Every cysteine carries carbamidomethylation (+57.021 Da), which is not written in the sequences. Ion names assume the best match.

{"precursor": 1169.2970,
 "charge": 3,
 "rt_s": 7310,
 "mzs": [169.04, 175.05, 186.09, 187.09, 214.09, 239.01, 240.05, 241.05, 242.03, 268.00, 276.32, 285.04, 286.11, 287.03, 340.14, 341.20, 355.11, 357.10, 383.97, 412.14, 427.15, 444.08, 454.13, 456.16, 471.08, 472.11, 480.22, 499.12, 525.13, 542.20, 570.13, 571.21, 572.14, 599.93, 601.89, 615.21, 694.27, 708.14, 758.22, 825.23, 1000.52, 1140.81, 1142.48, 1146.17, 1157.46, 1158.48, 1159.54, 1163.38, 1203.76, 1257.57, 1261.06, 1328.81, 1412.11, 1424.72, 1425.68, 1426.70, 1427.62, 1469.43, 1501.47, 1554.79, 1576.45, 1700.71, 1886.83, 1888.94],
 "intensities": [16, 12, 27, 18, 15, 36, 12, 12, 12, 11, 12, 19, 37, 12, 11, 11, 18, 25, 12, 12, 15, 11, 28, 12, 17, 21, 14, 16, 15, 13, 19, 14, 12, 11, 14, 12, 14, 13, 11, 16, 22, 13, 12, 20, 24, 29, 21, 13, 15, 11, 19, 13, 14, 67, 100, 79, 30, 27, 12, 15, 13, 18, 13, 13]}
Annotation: 175.05 y1 +R, 1000.52 y9, 1158.48 y11 +GT, 1257.57 y12 +V, 1328.81 y13 +A, 1425.68 y14 +P, 1886.83 y18, 1261.06 y23²⁺, 286.11 b3 +ADV, 357.10 b4 +A, 471.08 b5 +N, 570.13 b6 +V, 285.04 y2-H2O, 268.00 b3-H2O, 454.13 b5-NH3, 1163.38 prec-H2O³⁺, 1159.54 y11+i, 1426.70 y14+i
Interpretation: ADVANVVGFIDDQQFGEFKPAVGTTALVN(+0.98)VVKR
Chance of being right: 30%
Alternative assignments: ADVANVVGFIDDQQFGEFKPAVGTTALVNVVKR picked at isotope +1 [5%]

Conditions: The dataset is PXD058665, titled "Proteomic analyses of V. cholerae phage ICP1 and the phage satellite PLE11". The study covers Vibrio cholerae O1 biovar El Tor str. N16961 and Vibrio phage ICP1_2006_E. Experimental condition: strain: ICP1_2006_Dha_E deltaCRISPR deltacas2-3; material: purified ICP1 virions; genotype: PLE-negative host; treatment: infection with ICP1_2006_Dha_E deltaCRISPR deltacas2-3 at MOI 2.5. Enzymatic digestion was performed using trypsin. Fragment spectra were generated by HCD and measured on Orbitrap Fusion Lumos. The fragment scans are low resolution (about ±0.5 m/z).